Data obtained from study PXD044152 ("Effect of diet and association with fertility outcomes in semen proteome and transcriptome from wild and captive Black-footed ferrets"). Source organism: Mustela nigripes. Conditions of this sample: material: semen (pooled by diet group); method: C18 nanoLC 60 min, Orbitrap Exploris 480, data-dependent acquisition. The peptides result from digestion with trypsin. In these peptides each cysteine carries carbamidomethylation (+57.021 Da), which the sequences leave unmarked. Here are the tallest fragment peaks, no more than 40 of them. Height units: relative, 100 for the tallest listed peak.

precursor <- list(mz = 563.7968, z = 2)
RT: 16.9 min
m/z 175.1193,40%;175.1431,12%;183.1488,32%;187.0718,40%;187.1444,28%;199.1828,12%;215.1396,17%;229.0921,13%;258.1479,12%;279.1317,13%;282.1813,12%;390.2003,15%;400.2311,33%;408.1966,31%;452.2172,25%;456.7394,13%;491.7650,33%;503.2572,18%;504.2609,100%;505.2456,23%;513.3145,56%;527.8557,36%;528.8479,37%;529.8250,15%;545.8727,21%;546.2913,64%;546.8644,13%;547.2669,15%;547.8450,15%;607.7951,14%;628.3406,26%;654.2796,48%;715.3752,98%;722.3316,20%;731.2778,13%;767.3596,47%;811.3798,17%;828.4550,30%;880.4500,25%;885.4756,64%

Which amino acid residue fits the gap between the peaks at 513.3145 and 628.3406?
Delta = 115.0261; match: aspartate (D) (residue mass 115.0269).

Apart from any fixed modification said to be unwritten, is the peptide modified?
None to report.

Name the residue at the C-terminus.
Arginine (R)

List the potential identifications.
SGPGLSDLPQR
Reliability: almost certain
Alternative assignments: none found

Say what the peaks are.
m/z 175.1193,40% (y1);175.1431,12% (unknown);183.1488,32% (unknown);187.0718,40% (unknown);187.1444,28% (unknown);199.1828,12% (unknown);215.1396,17% (unknown);229.0921,13% (unknown);258.1479,12% (unknown);279.1317,13% (unknown);282.1813,12% (unknown);390.2003,15% (unknown);400.2311,33% (y3);408.1966,31% (unknown);452.2172,25% (unknown);456.7394,13% (unknown);491.7650,33% (y9²⁺);503.2572,18% (unknown);504.2609,100% (unknown);505.2456,23% (unknown);513.3145,56% (y4);527.8557,36% (unknown);528.8479,37% (unknown);529.8250,15% (unknown);545.8727,21% (unknown);546.2913,64% (unknown);546.8644,13% (unknown);547.2669,15% (unknown);547.8450,15% (unknown);607.7951,14% (unknown);628.3406,26% (y5);654.2796,48% (unknown);715.3752,98% (y6);722.3316,20% (unknown);731.2778,13% (unknown);767.3596,47% (unknown);811.3798,17% (unknown);828.4550,30% (y7);880.4500,25% (unknown);885.4756,64% (y8)